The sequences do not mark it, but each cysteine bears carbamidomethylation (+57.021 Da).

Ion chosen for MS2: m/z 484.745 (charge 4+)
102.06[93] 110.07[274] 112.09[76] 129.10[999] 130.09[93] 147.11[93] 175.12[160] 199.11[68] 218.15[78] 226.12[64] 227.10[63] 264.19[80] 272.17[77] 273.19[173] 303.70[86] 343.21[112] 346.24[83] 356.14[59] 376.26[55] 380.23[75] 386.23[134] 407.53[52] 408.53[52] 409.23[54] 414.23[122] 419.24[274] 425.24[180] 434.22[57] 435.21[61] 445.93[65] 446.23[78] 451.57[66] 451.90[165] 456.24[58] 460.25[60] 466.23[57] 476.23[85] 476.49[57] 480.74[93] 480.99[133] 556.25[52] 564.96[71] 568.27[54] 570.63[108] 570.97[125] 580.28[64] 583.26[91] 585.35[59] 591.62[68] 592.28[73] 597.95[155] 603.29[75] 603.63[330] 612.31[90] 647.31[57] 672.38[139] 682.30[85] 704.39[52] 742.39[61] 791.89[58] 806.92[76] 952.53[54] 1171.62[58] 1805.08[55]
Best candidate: no confident match

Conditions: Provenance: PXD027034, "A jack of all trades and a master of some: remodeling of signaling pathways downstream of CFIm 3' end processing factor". Source organism: Homo sapiens. Experimental condition: material: cultured cells (cell line). These spectra were measured on Q Exactive HF.